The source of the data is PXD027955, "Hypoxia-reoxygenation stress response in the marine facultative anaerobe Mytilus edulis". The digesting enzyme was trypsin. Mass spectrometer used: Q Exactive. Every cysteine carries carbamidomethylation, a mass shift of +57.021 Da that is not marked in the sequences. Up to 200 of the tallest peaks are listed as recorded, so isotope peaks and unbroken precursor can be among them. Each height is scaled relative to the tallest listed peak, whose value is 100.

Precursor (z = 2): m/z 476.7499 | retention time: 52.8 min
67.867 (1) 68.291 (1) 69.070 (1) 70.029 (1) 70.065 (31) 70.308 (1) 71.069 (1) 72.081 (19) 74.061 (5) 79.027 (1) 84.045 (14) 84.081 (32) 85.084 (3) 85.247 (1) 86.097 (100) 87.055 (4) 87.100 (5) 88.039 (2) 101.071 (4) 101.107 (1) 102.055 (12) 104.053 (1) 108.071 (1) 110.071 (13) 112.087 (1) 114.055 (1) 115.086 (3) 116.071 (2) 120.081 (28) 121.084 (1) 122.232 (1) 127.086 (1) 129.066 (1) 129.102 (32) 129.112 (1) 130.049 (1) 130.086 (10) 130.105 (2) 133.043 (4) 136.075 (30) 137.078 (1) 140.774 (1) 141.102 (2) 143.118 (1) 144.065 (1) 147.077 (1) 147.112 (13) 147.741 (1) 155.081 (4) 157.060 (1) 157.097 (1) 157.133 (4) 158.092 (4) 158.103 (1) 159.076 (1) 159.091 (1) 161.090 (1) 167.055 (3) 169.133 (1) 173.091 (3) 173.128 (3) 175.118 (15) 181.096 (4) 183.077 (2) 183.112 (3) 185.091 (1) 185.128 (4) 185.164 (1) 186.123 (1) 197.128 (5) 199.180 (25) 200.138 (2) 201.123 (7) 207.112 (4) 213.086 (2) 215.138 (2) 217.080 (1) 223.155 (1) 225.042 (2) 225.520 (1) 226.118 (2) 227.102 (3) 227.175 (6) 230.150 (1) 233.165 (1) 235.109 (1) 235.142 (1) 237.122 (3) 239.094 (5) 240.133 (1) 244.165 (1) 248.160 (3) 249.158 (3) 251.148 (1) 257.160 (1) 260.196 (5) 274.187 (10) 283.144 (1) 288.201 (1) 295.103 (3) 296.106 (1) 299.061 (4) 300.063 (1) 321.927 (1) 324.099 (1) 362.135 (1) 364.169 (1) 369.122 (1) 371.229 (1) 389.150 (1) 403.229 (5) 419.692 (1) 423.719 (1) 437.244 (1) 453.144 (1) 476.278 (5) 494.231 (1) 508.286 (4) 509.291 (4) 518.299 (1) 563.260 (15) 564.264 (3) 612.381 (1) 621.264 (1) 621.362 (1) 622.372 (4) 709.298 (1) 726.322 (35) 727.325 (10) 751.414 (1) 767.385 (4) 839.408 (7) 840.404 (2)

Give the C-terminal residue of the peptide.
It is arginine (R).

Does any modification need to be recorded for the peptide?
No modifications to list.

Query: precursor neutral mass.
Take the m/z, subtract 1.00728, multiply what remains by 2, and you get 951.485 Da.

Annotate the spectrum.
72.081	imm. V
84.045	imm. E-H2O
86.097	imm. L/I
87.100	imm. L/I 13C
102.055	imm. E
112.087	imm. R-NH3
129.112	imm. R
133.043	imm. C(cam)
136.075	imm. Y
137.078	imm. Y 13C
158.092	y_1-NH3+
175.118	y_1+
199.180	a_2+
227.175	b_2+
257.160	y_2-NH3+
274.187	y_2+
296.106	int(YC-CO)
324.099	int(YC)
389.150	int(CEV)
403.229	y_3+
453.144	int(YCE)
563.260	y_4+
564.264	y_4+ 13C
709.298	y_5-NH3+
726.322	y_5+
727.325	y_5+ 13C
839.408	y_6+
840.404	y_6+ 13C

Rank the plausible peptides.
LLYCEVR
Confidence: confident

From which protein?
Paraoxonase (MEDL_45552, A0A8S3THD7), residues 354 to 360.

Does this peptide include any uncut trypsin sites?
Count: 0.